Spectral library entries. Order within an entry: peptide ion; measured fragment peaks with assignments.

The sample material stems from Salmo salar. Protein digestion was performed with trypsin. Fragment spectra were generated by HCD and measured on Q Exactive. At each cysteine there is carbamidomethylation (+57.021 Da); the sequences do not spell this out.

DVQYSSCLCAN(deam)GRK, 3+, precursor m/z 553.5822
x: 101.071, height: 21, annotation: immonium Q;
x: 104.054, height: 5;
x: 105.066, height: 4;
x: 110.072, height: 14;
x: 120.081, height: 11;
x: 127.087, height: 9;
x: 129.066, height: 8;
x: 129.102, height: 19, annotation: y1-H2O;
x: 130.086, height: 10, annotation: y1-NH3;
x: 133.043, height: 14, annotation: immonium C(cam);
x: 136.076, height: 22, annotation: immonium Y;
x: 140.071, height: 4;
x: 142.087, height: 11;
x: 147.113, height: 12, annotation: y1;
x: 158.092, height: 4;
x: 159.092, height: 5;
x: 167.082, height: 4;
x: 169.097, height: 8;
x: 175.119, height: 13;
x: 185.092, height: 5;
x: 186.087, height: 12;
x: 187.108, height: 100, annotation: a2;
x: 195.076, height: 8;
x: 203.103, height: 6;
x: 213.086, height: 5;
x: 215.102, height: 15, annotation: b2;
x: 232.142, height: 9;
x: 244.093, height: 4, annotation: internal AN(deam)G;
x: 246.125, height: 8;
x: 247.107, height: 14;
x: 248.071, height: 4, annotation: internal SC;
x: 251.103, height: 5, annotation: internal YS;
x: 254.150, height: 6;
x: 264.134, height: 6;
x: 287.136, height: 14;
x: 353.669, height: 4, annotation: y6 2+;
x: 360.236, height: 18, annotation: y3;
x: 362.135, height: 4;
x: 377.197, height: 4;
x: 380.159, height: 4;
x: 398.165, height: 9;
x: 448.187, height: 4, annotation: internal SSCL;
x: 466.220, height: 6;
x: 468.684, height: 4;
x: 475.264, height: 16, annotation: y4;
x: 476.207, height: 4;
x: 478.246, height: 17;
x: 490.228, height: 4, annotation: y8 2+;
x: 499.200, height: 5;
x: 511.256, height: 4;
x: 533.743, height: 12, annotation: y9 2+;
x: 546.302, height: 12, annotation: y5;
x: 577.322, height: 26;
x: 577.758, height: 4;
x: 578.314, height: 6;
x: 640.310, height: 4;
x: 658.792, height: 9, annotation: y11 2+;
x: 690.398, height: 18;
x: 706.330, height: 21, annotation: y6;
x: 713.820, height: 4, annotation: y12-H2O 2+;
x: 714.314, height: 9, annotation: y12-NH3 2+;
x: 714.806, height: 7;
x: 819.414, height: 11, annotation: y7;
x: 875.477, height: 9
ID confidence: 99%

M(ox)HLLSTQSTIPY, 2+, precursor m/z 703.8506
x: 110.071, height: 2, annotation: immonium H;
x: 129.066, height: 2;
x: 129.102, height: 5;
x: 130.065, height: 2;
x: 130.086, height: 2;
x: 136.075, height: 6, annotation: immonium Y;
x: 141.102, height: 2;
x: 147.112, height: 3;
x: 153.066, height: 2;
x: 155.081, height: 2;
x: 159.077, height: 2;
x: 159.091, height: 1;
x: 169.096, height: 2;
x: 171.076, height: 2;
x: 175.119, height: 4;
x: 182.080, height: 1, annotation: y1;
x: 185.092, height: 2;
x: 195.076, height: 2;
x: 195.112, height: 1;
x: 199.107, height: 1;
x: 213.087, height: 3;
x: 221.103, height: 3, annotation: b2-CH4SO;
x: 226.118, height: 3;
x: 233.128, height: 2;
x: 240.134, height: 2;
x: 258.144, height: 2;
x: 266.150, height: 2;
x: 279.133, height: 100, annotation: y2;
x: 285.101, height: 7, annotation: b2;
x: 334.188, height: 3, annotation: b3-CH4SO;
x: 358.690, height: 2;
x: 392.224, height: 3;
x: 398.184, height: 9, annotation: b3;
x: 405.201, height: 3, annotation: b7-H2O 2+;
x: 414.207, height: 1, annotation: b7 2+;
x: 447.272, height: 2, annotation: b4-CH4SO;
x: 448.715, height: 2, annotation: b8-H2O 2+;
x: 458.271, height: 14;
x: 499.241, height: 2, annotation: b9-H2O 2+;
x: 511.268, height: 8, annotation: b4;
x: 534.797, height: 4;
x: 535.297, height: 6;
x: 580.288, height: 2;
x: 598.300, height: 3, annotation: b5;
x: 663.333, height: 2;
x: 681.338, height: 3, annotation: b6-H2O;
x: 699.351, height: 2, annotation: b6;
x: 775.389, height: 2;
x: 803.431, height: 3;
x: 809.403, height: 2, annotation: y7;
x: 827.406, height: 4, annotation: b7;
x: 896.426, height: 2, annotation: y8;
x: 915.450, height: 2;
x: 933.466, height: 2;
x: 971.526, height: 2;
x: 972.522, height: 3;
x: 979.467, height: 6;
x: 980.458, height: 2;
x: 997.474, height: 7, annotation: b9-H2O;
x: 1015.483, height: 2, annotation: b9;
x: 1046.554, height: 3;
x: 1064.560, height: 2;
x: 1110.560, height: 4, annotation: b10-H2O;
x: 1128.562, height: 2, annotation: b10
ID confidence: 98%